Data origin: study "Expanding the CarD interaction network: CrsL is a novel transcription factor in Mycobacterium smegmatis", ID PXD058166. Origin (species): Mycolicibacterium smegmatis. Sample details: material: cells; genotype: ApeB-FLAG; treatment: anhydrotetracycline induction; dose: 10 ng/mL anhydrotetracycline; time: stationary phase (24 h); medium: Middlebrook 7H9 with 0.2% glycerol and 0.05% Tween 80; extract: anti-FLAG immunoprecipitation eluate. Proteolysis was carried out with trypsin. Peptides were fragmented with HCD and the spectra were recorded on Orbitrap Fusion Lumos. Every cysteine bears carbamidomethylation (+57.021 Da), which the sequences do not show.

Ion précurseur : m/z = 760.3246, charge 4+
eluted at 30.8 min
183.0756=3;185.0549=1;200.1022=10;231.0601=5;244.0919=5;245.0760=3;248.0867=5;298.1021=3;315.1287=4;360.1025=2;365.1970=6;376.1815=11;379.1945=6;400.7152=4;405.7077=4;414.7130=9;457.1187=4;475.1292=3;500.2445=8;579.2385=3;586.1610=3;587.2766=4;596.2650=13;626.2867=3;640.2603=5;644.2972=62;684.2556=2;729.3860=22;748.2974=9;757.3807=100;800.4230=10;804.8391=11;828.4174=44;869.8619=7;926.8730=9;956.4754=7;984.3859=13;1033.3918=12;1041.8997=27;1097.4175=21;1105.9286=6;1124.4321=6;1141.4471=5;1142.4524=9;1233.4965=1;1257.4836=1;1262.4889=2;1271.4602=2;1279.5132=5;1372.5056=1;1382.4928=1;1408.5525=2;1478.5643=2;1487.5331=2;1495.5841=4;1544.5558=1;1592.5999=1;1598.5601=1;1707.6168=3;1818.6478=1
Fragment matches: 200.10 is int AQ | 231.06 is y2-NH3 | 244.09 is int QD | 245.08 is int DE | 248.09 is y2 | 315.13 is int AQD | 360.10 is int DDE | 376.18 is y3 | 379.19 is b7²⁺ | 405.71 is b8-H2O²⁺ | 414.71 is b8²⁺ | 475.13 is int DDDE | 500.24 is b4 | 579.24 is y5-NH3 | 587.28 is b5 | 596.27 is y5 | 626.29 is b6-H2O | 640.26 is y11²⁺ | 644.30 is b6 | 729.39 is a7 | 748.30 is y13²⁺ | 757.38 is b7 | 800.42 is a8 | 804.84 is y14²⁺ | 828.42 is b8 | 926.87 is y16²⁺ | 956.48 is b9 | 984.39 is y17²⁺ | 1033.39 is y18-NH3²⁺ | 1041.90 is y18²⁺ | 1097.42 is y19-NH3²⁺ | 1105.93 is y19²⁺ | 1141.45 is y20²⁺ | 1142.45 is y10 | 1262.49 is y11-NH3 | 1279.51 is y11 | 1408.55 is y12 | 1478.56 is y13-NH3 | 1495.58 is y13
Candidate: DRIDSGLAQDDDELSEHTNDTDGYKND, near certain
Error: +1.2 ppm | Explained intensity: 90% | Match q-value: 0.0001